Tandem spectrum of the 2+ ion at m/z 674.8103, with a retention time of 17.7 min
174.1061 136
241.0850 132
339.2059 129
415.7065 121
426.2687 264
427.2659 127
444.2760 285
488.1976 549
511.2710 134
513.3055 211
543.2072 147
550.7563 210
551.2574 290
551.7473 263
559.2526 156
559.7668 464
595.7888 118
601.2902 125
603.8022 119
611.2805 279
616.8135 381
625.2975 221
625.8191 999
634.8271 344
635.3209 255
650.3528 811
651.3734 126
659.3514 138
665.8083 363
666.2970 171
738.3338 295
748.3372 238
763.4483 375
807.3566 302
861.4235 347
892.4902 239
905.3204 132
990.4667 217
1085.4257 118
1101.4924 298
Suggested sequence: TEQELHS(ph)PTVK (0.98)
Formula: C54H90N15O23P; Calculated mass: 1347.6072 Da; Matched intensity: 70%; Bond coverage: 6 of 10; Protein match: Protein POF1B (POF1B, Q8WVV4); Position in protein: 117-127; Species: Homo sapiens; Termini: one end was not made by the enzyme; Residues the ladder does not order: T1-E2, P8-K11
Fragment assignments:
m/z 444.2760: y4
m/z 611.2805: y5
m/z 748.3372: y6
m/z 861.4235: y7
m/z 990.4667: y8
m/z 559.7668: y9 2+
m/z 488.1976: b4
m/z 601.2902: b5
m/z 738.3338: b6
m/z 426.2687: y4-H2O
m/z 513.3055: y5-H3PO4
m/z 650.3528: y6-H3PO4
m/z 763.4483: y7-H3PO4
m/z 892.4902: y8-H3PO4
m/z 1101.4924: y9-NH3
m/z 550.7563: y9-H2O 2+
m/z 551.2574: y9-NH3 2+
m/z 807.3566: b7-H3PO4
m/z 1085.4257: b9-H2O
m/z 625.8191: precursor-H3PO4 2+
m/z 665.8083: precursor-H2O 2+
m/z 666.2970: precursor-NH3 2+

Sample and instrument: organism=Homo sapiens. Proteolytic enzyme: trypsin. Acquisition was done on autoflex.